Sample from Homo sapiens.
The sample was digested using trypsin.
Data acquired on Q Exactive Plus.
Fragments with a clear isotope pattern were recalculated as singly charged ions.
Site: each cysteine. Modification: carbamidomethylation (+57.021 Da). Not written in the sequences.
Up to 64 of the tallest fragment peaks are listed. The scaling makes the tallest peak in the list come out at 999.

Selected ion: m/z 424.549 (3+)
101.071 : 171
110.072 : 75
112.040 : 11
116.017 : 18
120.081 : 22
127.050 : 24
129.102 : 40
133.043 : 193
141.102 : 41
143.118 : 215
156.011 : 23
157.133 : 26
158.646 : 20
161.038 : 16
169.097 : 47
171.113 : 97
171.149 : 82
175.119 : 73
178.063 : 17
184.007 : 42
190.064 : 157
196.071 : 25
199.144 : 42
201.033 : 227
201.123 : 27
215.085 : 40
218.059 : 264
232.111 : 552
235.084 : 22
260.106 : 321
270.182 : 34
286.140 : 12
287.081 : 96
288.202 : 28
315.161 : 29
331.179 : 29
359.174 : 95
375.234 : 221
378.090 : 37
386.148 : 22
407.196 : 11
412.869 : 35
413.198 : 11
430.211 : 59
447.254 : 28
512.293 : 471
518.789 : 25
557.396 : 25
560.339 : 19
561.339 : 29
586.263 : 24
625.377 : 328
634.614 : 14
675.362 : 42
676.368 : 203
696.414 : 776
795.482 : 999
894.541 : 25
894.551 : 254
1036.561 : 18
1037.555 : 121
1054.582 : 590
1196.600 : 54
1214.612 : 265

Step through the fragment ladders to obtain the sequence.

Precursor m/z 424.549, charge 3+, neutral mass 1270.625 Da.

y ions in order from the C-terminus, measured from water plus a proton (19.018):
y1 175.119: +156.101 = R
y2 288.202: +113.083 = L/I
y3 375.234: +87.032 = S
y4 512.293: +137.059 = H
y5 625.377: +113.084 = L/I
y6 696.414: +71.037 = A
y7 795.482: +99.068 = V
y8 894.551: +99.069 = V
y9 1054.582: +160.031 = C(+57.02)
y10 1214.612: +160.030 = C(+57.02)
From the last y ion to the intact peptide (MH+): 57.02 = G

b ladder, starting at 1.007 for a proton, read from the N-terminus:
b2 218.059: +217.052 = tentatively C(+57.02) + G, order unknown
b3 378.090: +160.031 = C(+57.02)

So the match is GCCVVALHSLR, and its mass works out to 1270.627 Da. The mass differences alone cannot distinguish L from I.

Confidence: 99%
Peak identities: [(175.119, "y1"), (288.202, "y2"), (375.234, "y3"), (512.293, "y4"), (625.377, "y5"), (696.414, "y6"), (795.482, "y7"), (894.551, "y8"), (1054.582, "y9"), (1214.612, "y10"), (218.059, "b2"), (378.090, "b3"), (1036.561, "y9-H2O"), (1037.555, "y9-NH3"), (518.789, "y9-H2O++"), (1196.600, "y10-H2O"), (190.064, "a2"), (143.118, "int. VA-CO"), (171.113, "int. VA"), (171.149, "int. VV-CO"), (199.144, "int. VV"), (201.123, "int. SL"), (232.111, "int. CV-CO"), (260.106, "int. CV"), (270.182, "int. VVA"), (359.174, "int. CVV"), (430.211, "int. CVVA"), (110.072, "H immonium"), (133.043, "C(cam) immonium")]